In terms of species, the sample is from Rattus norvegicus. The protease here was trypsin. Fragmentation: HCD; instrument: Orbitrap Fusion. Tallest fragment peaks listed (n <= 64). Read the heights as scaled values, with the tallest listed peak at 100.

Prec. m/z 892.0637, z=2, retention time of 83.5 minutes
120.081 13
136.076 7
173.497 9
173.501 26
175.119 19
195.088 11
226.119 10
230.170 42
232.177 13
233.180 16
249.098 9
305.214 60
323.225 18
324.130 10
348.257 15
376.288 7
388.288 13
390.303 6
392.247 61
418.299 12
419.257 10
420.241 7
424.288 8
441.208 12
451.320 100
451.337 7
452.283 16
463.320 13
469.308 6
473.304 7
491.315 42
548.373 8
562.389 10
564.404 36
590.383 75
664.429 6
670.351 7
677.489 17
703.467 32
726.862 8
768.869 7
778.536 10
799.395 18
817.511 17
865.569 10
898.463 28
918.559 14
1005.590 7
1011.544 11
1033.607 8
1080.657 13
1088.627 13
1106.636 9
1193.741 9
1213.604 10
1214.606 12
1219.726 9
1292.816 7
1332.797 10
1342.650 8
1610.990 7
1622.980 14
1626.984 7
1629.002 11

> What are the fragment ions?
305.214: cleaved tag; 392.247: b1; 451.320: y1; 463.320: a2; 473.304: b2-H2O; 491.315: b2; 562.389: a3; 564.404: y2; 590.383: b3; 677.489: y3; 703.467: b4; 778.536: y4; 817.511: b5; 865.569: y5; 918.559: b6; 1005.590: b7; 1080.657: y7; 1088.627: b8-H2O; 1106.636: b8; 1193.741: y8; 1219.726: b9; 1292.816: y9; 1332.797: b10

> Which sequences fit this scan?
  (tmtpro)-SVVLNTSTLLK(tmtpro) (almost certain)

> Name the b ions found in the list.
b1, b2, b3, b4, b5, b6, b7, b8, b9 and b10.

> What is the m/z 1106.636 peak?
The ion b8 accounts for m/z 1106.636: the first 8 residues (SVVLNTST), charge 1+.